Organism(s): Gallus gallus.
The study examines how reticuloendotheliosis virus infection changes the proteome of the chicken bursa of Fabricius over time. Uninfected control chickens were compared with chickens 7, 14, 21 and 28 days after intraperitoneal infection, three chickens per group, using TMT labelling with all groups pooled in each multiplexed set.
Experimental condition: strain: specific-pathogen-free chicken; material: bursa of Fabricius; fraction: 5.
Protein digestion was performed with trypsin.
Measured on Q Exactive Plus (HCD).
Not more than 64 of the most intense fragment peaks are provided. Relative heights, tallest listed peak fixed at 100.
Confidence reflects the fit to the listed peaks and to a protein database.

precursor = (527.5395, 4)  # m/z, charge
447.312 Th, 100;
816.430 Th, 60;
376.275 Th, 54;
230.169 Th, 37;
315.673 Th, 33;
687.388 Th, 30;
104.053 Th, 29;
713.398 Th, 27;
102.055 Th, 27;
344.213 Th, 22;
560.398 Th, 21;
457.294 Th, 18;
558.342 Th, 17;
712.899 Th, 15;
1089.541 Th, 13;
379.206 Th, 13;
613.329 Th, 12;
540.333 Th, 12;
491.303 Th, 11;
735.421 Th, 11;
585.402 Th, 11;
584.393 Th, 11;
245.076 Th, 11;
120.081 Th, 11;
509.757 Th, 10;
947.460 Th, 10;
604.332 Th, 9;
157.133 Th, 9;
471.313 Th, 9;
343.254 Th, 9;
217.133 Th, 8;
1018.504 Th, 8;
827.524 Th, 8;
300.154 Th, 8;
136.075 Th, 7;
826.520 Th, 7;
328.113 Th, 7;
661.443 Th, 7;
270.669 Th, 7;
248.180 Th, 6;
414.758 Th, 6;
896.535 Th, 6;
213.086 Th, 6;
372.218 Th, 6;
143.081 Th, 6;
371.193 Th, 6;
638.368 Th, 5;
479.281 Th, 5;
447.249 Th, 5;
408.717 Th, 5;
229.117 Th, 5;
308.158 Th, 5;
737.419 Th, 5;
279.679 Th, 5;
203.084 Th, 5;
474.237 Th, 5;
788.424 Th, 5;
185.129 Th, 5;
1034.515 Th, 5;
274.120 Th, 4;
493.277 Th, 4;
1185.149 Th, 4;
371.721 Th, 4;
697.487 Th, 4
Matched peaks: 376.275: y1 +K[TMT6plex]; 447.312: y2 +A; 560.398: y3 +I; 661.443: y4 +T; 344.213: b1 +[TMT6plex]-N; 457.294: b2 +L; 558.342: b3 +T; 687.388: b4 +E; 816.430: b5 +E; 947.460: b6 +M; 1018.504: b7 +A; 1089.541: b8 +A; 540.333: b3-H2O; 143.081: internal AA; 157.133: internal AL-CO; 185.129: internal AL; 203.084: internal MA; 229.117: internal LD; 245.076: internal DE; 274.120: internal MAA; 300.154: internal ALD; 371.193: internal AALD; 102.055: imm E; 104.053: imm M; 230.169: whole tag
Best match: [TMT6plex]-NLTEEMAALDETIAK[TMT6plex] 99%
Elemental formula: C85[13C]8H157N19[15N]2O31S
Precursor mass error: +0.2 ppm
Bond coverage: 12 of 14
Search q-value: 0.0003
Neutral mass: 2106.129 Da
Stretches of unproven order: L9-E11